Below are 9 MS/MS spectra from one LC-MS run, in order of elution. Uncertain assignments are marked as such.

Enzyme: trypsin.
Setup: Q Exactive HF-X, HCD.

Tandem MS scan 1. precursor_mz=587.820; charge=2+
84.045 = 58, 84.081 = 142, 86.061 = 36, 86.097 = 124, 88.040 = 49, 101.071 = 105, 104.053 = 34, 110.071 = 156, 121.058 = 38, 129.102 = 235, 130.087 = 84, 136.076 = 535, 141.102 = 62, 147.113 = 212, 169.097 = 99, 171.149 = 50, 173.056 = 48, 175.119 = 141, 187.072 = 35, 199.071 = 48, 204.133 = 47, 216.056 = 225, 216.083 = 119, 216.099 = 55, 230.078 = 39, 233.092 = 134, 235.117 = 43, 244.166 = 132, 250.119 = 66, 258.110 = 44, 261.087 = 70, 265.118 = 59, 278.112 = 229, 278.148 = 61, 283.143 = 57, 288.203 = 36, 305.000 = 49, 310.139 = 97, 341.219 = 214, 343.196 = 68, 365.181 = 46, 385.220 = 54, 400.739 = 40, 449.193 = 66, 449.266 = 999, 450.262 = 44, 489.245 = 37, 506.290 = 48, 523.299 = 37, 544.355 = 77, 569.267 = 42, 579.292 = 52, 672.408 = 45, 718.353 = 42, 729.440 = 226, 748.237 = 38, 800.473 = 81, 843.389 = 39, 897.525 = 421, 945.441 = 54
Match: YNPAGQGALRK
Certainty: firm
Bonds covered: 7 of 10; Order taken from the database: G7-R10
Peak labels: 147.113 -> y1 | 544.355 -> y5 | 672.408 -> y6 | 729.440 -> y7 | 800.473 -> y8 | 400.739 -> y8^2 | 897.525 -> y9 | 449.266 -> y9^2 | 506.290 -> y10^2 | 278.112 -> b2 | 129.102 -> y1-H2O | 130.087 -> y1-NH3 | 261.087 -> b2-NH3 | 250.119 -> a2 | 141.102 -> int. PA-CO | 169.097 -> int. PA | 84.045 -> imm. Q-NH3 | 84.081 -> imm. K-NH3 | 86.097 -> imm. L/I | 101.071 -> imm. Q | 136.076 -> imm. Y

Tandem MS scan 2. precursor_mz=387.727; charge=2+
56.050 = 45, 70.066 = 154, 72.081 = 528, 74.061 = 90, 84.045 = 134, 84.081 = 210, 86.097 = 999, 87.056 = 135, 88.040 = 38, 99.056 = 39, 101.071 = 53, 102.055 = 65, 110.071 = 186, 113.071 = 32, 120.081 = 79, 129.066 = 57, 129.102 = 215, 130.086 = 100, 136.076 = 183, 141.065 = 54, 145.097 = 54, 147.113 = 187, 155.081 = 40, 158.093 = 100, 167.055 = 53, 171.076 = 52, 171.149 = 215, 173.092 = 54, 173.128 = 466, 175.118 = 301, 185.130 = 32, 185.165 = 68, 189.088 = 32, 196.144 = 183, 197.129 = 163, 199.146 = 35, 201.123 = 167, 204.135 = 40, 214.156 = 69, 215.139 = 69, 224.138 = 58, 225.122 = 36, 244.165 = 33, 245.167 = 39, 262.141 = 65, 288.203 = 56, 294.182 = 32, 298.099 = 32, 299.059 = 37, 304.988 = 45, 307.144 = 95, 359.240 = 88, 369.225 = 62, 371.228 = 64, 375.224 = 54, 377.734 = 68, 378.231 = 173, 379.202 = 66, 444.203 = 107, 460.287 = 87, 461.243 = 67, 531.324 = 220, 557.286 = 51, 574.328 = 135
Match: unidentified

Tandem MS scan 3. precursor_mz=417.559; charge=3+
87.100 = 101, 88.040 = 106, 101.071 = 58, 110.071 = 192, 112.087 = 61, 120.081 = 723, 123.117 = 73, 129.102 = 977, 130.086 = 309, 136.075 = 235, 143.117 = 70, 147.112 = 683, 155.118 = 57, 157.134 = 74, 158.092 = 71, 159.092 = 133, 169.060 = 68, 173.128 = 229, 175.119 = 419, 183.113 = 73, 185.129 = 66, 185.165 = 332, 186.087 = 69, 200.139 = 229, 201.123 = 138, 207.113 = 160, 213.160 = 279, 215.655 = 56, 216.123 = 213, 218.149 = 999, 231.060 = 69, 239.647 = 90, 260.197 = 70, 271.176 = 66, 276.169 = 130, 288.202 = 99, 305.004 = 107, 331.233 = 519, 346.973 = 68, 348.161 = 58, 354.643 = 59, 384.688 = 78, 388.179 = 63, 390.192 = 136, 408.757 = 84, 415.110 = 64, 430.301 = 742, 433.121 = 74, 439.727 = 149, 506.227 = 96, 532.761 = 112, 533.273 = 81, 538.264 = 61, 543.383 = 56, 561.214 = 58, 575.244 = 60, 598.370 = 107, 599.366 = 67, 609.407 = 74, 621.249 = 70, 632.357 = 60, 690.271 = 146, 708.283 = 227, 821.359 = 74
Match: FKDDDSIVIAK
Certainty: firm
Bonds covered: 8 of 10; Order taken from the database: F1-K2
Peak labels: 147.112 -> y1 | 218.149 -> y2 | 331.233 -> y3 | 430.301 -> y4 | 215.655 -> y4^2 | 543.383 -> y5 | 276.169 -> b2 | 506.227 -> b4 | 621.249 -> b5 | 708.283 -> b6 | 354.643 -> b6^2 | 821.359 -> b7 | 129.102 -> y1-H2O | 130.086 -> y1-NH3 | 200.139 -> y2-H2O | 201.123 -> y2-NH3 | 690.271 -> b6-H2O | 157.134 -> int. IA-CO | 185.129 -> int. IA | 185.165 -> int. IV-CO | 213.160 -> int. IV | 231.060 -> int. DD | 433.121 -> int. DDDS | 88.040 -> imm. D | 120.081 -> imm. F

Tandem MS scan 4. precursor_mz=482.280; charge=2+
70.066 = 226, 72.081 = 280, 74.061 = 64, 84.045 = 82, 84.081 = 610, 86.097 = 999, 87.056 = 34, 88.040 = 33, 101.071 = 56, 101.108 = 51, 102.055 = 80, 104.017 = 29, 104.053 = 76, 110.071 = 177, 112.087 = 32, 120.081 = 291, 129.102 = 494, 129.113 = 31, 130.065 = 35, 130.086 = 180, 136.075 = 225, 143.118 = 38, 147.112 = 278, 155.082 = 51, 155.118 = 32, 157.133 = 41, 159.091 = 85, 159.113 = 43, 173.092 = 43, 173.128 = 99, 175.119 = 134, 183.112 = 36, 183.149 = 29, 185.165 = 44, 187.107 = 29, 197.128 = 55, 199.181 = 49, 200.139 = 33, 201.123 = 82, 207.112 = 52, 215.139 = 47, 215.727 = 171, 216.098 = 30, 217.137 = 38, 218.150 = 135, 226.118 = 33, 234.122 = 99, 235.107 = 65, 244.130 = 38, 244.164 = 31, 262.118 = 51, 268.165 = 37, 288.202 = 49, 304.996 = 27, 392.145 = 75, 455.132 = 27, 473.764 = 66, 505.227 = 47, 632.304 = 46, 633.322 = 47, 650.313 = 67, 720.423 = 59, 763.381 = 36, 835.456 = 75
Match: KDFLEALK
Certainty: speculative
Runners-up: KDFLELAK - speculative
The peaks leave doubt about the order of one residue pair.
Peak labels (top candidate): 147.112 -> y1 | 720.423 -> y6 | 835.456 -> y7 | 244.130 -> b2 | 633.322 -> b5 | 129.102 -> y1-H2O | 130.086 -> y1-NH3 | 226.118 -> b2-H2O | 101.108 -> a1 | 473.764 -> precursor-NH3^2 | 505.227 -> int. DFLE | 84.045 -> imm. E-H2O | 84.081 -> imm. K-NH3 | 86.097 -> imm. L/I | 88.040 -> imm. D | 102.055 -> imm. E | 120.081 -> imm. F

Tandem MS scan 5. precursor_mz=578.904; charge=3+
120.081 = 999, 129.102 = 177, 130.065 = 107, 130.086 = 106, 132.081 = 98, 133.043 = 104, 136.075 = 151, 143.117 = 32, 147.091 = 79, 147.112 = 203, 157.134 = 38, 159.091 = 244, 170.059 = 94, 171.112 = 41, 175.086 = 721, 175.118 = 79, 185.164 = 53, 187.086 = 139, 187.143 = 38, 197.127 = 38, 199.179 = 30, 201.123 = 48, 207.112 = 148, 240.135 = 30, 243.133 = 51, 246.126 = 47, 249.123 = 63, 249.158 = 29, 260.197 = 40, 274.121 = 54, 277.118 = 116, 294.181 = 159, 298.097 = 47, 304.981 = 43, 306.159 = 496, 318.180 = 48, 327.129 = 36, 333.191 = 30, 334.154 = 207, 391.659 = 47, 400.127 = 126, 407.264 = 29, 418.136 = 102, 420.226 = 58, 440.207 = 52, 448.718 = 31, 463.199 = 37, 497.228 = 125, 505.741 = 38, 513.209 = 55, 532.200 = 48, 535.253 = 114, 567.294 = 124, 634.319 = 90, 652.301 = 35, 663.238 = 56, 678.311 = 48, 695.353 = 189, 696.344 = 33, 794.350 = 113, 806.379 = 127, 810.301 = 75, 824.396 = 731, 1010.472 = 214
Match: SFC[+57.0215]HMFMC[+57.0215]VDC[+57.0215]LK
Certainty: firm
Bonds covered: 9 of 12; Order taken from the database: S1-H4
Peak labels: 147.112 -> y1 | 260.197 -> y2 | 420.226 -> y3 | 535.253 -> y4 | 634.319 -> y5 | 794.350 -> y6 | 463.199 -> y7^2 | 532.200 -> b4 | 663.238 -> b5 | 810.301 -> b6 | 129.102 -> y1-H2O | 130.086 -> y1-NH3 | 207.112 -> a2 | 120.081 -> imm. F | 133.043 -> imm. C(cam)
Probable co-eluting peptide: FWEQC[+57.0215]IFK/2 at m/z 579.28, with 294.181 -> y2 | 334.154 -> b2 | 407.264 -> y3 | 567.294 -> y4 | 695.353 -> y5 | 824.396 -> y6 | 1010.472 -> y7

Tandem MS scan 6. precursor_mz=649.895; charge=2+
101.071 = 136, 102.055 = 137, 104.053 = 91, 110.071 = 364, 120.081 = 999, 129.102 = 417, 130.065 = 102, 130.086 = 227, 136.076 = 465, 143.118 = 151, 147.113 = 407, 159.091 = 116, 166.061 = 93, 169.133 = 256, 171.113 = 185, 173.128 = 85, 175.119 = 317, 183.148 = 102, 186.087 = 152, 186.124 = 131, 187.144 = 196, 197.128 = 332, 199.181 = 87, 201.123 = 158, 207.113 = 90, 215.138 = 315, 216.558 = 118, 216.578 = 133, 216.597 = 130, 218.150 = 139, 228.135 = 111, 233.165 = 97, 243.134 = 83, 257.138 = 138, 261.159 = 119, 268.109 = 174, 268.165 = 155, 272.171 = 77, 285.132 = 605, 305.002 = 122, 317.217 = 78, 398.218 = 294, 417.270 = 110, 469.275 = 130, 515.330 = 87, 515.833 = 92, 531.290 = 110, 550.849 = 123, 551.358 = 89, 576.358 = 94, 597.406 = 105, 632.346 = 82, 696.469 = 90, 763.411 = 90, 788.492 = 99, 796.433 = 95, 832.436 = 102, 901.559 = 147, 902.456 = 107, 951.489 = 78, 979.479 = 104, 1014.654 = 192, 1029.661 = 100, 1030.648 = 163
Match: FHLLISSALVAK
Certainty: good
Bonds covered: 7 of 11; Order taken from the database: I5-L9
Peak labels: 147.113 -> y1 | 218.150 -> y2 | 317.217 -> y3 | 788.492 -> y8 | 901.559 -> y9 | 1014.654 -> y10 | 576.358 -> y11^2 | 285.132 -> b2 | 398.218 -> b3 | 129.102 -> y1-H2O | 130.086 -> y1-NH3 | 201.123 -> y2-NH3 | 257.138 -> a2 | 110.071 -> imm. H | 120.081 -> imm. F

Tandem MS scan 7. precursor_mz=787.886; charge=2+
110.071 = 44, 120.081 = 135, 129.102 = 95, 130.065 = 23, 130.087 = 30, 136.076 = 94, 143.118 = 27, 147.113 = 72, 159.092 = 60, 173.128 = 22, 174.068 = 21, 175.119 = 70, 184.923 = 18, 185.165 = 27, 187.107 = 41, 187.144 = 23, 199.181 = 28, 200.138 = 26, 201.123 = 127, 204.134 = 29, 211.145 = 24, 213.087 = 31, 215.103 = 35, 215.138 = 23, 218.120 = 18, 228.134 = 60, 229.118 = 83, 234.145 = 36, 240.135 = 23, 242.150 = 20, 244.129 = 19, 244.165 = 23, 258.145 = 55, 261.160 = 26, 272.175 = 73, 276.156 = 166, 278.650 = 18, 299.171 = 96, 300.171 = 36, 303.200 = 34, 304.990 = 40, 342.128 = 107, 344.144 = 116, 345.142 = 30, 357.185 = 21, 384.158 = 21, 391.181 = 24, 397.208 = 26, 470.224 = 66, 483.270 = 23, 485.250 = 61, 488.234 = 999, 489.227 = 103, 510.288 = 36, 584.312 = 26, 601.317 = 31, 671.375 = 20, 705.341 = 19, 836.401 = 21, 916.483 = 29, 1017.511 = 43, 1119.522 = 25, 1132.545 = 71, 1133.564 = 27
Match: DLDVDTATSFLYSK
Certainty: good
Bonds covered: 9 of 13; Order taken from the database: D1-L2, A7-F10
Peak labels: 147.113 -> y1 | 234.145 -> y2 | 397.208 -> y3 | 510.288 -> y4 | 916.483 -> y8 | 1017.511 -> y9 | 1132.545 -> y10 | 229.118 -> b2 | 344.144 -> b3 | 129.102 -> y1-H2O | 130.087 -> y1-NH3 | 201.123 -> a2 | 120.081 -> imm. F | 136.076 -> imm. Y

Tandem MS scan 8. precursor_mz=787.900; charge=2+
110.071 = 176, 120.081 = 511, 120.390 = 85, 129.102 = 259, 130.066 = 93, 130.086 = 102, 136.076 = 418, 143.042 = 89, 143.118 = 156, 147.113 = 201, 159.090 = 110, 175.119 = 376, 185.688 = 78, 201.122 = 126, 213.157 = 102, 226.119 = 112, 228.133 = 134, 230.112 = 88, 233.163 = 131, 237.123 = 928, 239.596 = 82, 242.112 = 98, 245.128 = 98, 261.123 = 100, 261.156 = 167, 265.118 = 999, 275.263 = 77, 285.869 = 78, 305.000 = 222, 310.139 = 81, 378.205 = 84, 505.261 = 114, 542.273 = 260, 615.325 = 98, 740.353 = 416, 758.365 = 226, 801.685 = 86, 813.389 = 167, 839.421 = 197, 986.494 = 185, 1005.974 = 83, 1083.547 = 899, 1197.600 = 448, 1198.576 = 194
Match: TYINPFVTFTESR
Certainty: good
Bonds covered: 8 of 12; Order taken from the database: T1-Y2, T8-F9, T10-S12
Peak labels: 175.119 -> y1 | 740.353 -> y6 | 839.421 -> y7 | 986.494 -> y8 | 542.273 -> y9^2 | 1197.600 -> y10 | 265.118 -> b2 | 378.205 -> b3 | 1083.547 -> b9 | 245.128 -> y2-NH3 | 237.123 -> a2 | 201.122 -> int. VT | 228.133 -> int. IN | 120.081 -> imm. F | 136.076 -> imm. Y

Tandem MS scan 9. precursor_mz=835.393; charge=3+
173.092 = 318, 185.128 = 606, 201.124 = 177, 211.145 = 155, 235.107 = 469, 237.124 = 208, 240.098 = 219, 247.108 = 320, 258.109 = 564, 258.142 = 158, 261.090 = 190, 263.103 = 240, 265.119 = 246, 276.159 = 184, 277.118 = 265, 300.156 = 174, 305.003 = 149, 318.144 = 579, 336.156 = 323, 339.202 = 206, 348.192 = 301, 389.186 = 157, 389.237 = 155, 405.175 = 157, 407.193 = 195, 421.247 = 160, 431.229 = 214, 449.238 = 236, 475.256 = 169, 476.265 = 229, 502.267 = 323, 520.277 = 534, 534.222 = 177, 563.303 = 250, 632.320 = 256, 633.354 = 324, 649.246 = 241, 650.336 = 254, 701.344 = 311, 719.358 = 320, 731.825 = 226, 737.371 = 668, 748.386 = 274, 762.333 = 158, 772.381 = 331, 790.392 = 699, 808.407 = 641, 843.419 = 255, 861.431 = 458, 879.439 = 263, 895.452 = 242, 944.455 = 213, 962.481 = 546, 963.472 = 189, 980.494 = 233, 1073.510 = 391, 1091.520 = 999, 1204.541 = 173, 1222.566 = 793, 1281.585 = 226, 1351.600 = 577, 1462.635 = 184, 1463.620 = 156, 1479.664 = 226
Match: unknown